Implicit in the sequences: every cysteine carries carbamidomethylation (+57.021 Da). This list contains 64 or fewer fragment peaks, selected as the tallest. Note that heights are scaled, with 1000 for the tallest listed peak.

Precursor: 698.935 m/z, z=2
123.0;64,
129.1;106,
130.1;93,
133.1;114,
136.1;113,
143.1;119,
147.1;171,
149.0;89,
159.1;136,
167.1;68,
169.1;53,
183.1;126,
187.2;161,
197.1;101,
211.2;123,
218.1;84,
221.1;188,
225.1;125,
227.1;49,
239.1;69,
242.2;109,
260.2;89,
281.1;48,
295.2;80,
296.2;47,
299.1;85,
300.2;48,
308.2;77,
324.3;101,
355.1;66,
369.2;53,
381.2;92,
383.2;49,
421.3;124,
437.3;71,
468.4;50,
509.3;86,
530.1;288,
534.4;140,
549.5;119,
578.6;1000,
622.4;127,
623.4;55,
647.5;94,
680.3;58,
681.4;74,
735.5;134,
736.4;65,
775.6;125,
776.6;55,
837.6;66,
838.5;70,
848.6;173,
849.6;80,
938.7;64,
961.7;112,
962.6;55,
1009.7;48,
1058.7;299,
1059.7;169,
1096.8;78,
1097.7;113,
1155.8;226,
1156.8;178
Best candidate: AAVPPLLILQYAK
Reliability: 99%
PTMs: none
Cleavages seen: 11 of 12
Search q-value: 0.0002
Protein match: Uncharacterized protein (Tb05.27M3.474, Q57Z60)
Residues: 4125-4137
Assignments: 578.6 (y10++) | 1058.7 (y9) | 530.1 (y9++) | 1155.8 (y10) | 1156.8 (y10 isotope) | 848.6 (y7) | 147.1 (y1) | 1059.7 (y9 isotope) | 735.5 (y6) | 622.4 (y5) | 775.6 (b8) | 143.1 (b2) | 549.5 (b6) | 136.1 (immonium Y) | 961.7 (y8) | 242.2 (b3) | 129.1 (y1-H2O) | 381.2 (y3) | 509.3 (y4) | 218.1 (y2) | 849.6 (y7 isotope) | 736.4 (y6 isotope) | 962.6 (y8 isotope) | 623.4 (y5 isotope) | 776.6 (b8 isotope)

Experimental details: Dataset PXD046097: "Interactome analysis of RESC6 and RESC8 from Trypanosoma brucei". Organism: Trypanosoma brucei. Biotin labelling (100 µM, 20 min), mitochondrial isolation, streptavidin bead pulldown, SDS-aided on-bead precipitation and trypsin digestion; nano-LC on a 65 cm CSH C18 column, Orbitrap Fusion Lumos, DDA with HCD and ion trap MS2. Sample conditions: strain: procyclic form 29-13; material: mitochondrial extract; extract: streptavidin pulldown of biotinylated proteins; genotype: RESC8-TurboID, RESC14 RNAi. Protease for the digest: trypsin. Setup: Orbitrap Fusion Lumos, HCD. Low-resolution MS/MS; allow 0.5 m/z on fragment masses.